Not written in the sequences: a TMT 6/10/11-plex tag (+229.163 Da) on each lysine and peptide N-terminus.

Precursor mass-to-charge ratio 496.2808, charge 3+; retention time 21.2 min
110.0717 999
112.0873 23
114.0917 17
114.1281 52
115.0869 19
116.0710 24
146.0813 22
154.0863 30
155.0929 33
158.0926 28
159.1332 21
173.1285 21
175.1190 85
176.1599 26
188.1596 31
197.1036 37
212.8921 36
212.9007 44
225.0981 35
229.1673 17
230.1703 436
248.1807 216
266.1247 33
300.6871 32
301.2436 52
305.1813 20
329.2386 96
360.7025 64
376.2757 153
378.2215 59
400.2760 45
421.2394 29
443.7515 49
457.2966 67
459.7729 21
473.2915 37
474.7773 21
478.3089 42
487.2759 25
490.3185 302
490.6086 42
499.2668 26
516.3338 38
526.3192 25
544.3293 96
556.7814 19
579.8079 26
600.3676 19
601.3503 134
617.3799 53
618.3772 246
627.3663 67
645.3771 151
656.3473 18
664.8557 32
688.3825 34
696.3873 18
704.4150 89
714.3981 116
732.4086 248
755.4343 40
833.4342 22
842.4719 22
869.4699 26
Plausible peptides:
#1 VAGSTSHQNK | 99%
PTMs: only the fixed ones | Molecular formula: C57[13C]8H109N17[15N]2O20 | Precursor mass error: -6.7 ppm | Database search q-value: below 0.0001 | Organism: Equus caballus | Order taken from the database: none
Fragment matches: {"110.0717": "immonium H", "197.1036": "internal SH-CO", "225.0981": "internal SH", "230.1703": "cleaved tag", "266.1247": "internal HQ", "301.2436": "a1", "329.2386": "b1", "376.2757": "y1", "378.2215": "y4²⁺", "400.2760": "b2", "457.2966": "b3", "473.2915": "y2-NH3", "490.3185": "y2", "490.6086": "parent-NH3³⁺", "499.2668": "b8²⁺", "516.3338": "a4", "526.3192": "b4-H2O", "544.3293": "b4", "579.8079": "y9²⁺", "600.3676": "y3-H2O", "601.3503": "y3-NH3", "617.3799": "a5", "618.3772": "y3", "627.3663": "b5-H2O", "645.3771": "b5", "704.4150": "a6", "714.3981": "b6-H2O", "732.4086": "b6", "755.4343": "y4", "842.4719": "y5", "869.4699": "b7"}

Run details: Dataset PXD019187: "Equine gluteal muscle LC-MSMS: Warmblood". Source organism: Equus caballus. Recorded for this sample: strain: Warmblood; material: gluteus medius muscle; mixed groups: myofibrillar myopathy and control horses in one TMT10 set; extract: RIPA buffer protein extract, tryptic peptides. Enzyme: trypsin. Note that the instrument was Q Exactive HF.